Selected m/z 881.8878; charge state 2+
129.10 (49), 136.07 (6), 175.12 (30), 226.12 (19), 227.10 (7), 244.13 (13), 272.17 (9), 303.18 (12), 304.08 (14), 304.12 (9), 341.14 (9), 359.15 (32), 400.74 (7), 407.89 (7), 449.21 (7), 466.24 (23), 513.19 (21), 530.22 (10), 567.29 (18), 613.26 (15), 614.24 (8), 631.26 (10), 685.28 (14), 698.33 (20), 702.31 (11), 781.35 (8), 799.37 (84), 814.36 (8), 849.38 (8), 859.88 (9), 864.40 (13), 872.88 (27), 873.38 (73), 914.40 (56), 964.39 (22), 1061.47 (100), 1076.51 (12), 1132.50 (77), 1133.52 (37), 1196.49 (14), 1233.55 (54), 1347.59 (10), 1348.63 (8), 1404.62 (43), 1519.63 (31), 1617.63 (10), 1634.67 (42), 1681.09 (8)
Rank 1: KDDGNTAFDTMTYQR
Posterior probability: 0.99
Other contenders: -
Modified residues: none
Theoretical neutral mass: 1761.7628 Da
Explained intensity: 83%
Bonds covered: 14 of 14
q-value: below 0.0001
Source protein: 3-isopropylmalate dehydrogenase (leuB, A0ABY0UGH7)
Protein positions: 149-163
Measured neutral mass: 1761.761 Da
Residues the ladder does not order: none
Explained peaks:
1061.47 → y8
799.37 → y6
1132.50 → y9
873.38 → p-NH3^2+
914.40 → y7
1233.55 → y10
1404.62 → y12
1634.67 → y14
359.15 → b3
1519.63 → y13
175.12 → y1
872.88 → p-H2O^2+
466.24 → y3
964.39 → b9
513.19 → b5-NH3
698.33 → y5
226.12 → b2-H2O
567.29 → y4
613.26 → b6-H2O
685.28 → b7-NH3
1196.49 → b11
244.13 → b2
303.18 → y2
702.31 → b7
1617.63 → y14-NH3
530.22 → b5
631.26 → b6
1347.59 → y11
341.14 → b3-H2O
614.24 → b6-NH3
849.38 → b8
781.35 → y6-H2O
227.10 → b2-NH3
449.21 → y3-NH3
136.07 → Imm-Y

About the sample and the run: Sample source (organism): Maribacter sp. MAR_2009_72. The sample: strain: MAR_2009_72 (DSM 29384); material: cells; medium: HaHa_100V with 0.3 g/L casamino acids; treatment: galactose; dose: 2 g/L; time: harvest at OD600 0.25. The protease here was trypsin. Precursors were fragmented using HCD; instrument: Q Exactive HF.